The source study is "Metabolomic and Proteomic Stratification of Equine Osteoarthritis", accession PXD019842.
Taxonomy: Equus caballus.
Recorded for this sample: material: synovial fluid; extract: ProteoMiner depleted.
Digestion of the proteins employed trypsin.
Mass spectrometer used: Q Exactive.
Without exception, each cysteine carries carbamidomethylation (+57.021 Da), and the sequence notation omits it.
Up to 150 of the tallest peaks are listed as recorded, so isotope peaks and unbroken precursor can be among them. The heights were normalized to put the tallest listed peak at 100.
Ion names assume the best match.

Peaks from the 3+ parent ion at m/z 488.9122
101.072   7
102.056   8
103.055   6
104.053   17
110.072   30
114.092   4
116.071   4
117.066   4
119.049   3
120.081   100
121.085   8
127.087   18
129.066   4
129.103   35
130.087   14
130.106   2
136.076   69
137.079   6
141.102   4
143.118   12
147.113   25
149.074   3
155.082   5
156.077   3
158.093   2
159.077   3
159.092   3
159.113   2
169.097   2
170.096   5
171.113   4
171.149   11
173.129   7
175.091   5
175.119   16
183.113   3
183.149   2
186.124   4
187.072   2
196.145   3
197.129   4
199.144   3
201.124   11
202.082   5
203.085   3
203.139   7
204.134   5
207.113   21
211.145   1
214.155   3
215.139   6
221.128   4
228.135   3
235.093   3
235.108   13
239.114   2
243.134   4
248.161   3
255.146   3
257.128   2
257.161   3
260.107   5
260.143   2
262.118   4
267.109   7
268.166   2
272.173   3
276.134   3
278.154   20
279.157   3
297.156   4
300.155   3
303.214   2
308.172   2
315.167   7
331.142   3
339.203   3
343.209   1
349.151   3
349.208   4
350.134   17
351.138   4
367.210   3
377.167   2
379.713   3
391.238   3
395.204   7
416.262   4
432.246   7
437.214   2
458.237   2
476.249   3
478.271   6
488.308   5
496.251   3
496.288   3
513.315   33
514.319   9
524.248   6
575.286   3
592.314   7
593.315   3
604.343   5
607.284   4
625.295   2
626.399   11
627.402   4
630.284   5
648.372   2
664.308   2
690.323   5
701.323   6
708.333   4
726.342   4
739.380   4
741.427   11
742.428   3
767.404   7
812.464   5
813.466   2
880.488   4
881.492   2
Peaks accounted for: 147.11 is y1 +K, 278.15 is y2 +M, 391.24 is y3 +I, 478.27 is y4 +S, 592.31 is y5 +N, 739.38 is y6 +F, 395.20 is b4, 524.25 is b5 +E, 625.30 is b6 +T, 726.34 is b7 +T, 437.21 is b8^2 +F, 129.10 is y1-18, 130.09 is y1-17, 260.14 is y2-18, 575.29 is y5-17, 607.28 is b6-18, 708.33 is b7-18, 117.07 is a2, 367.21 is a4, 496.25 is a5, 297.16 is int. NSI-18, 308.17 is int. GIH, 315.17 is int. NSI, 331.14 is int. FNS-18, 349.15 is int. FNS, 102.06 is imm(E), 104.05 is imm(M), 110.07 is imm(H), 120.08 is imm(F), 121.09 is imm(F) iso1, 130.11 is y1-18 iso1, 279.16 is y2 iso1, 593.32 is y5 iso1
Hits:
- SGIHETTFNSIMK (99%)
Mods: none; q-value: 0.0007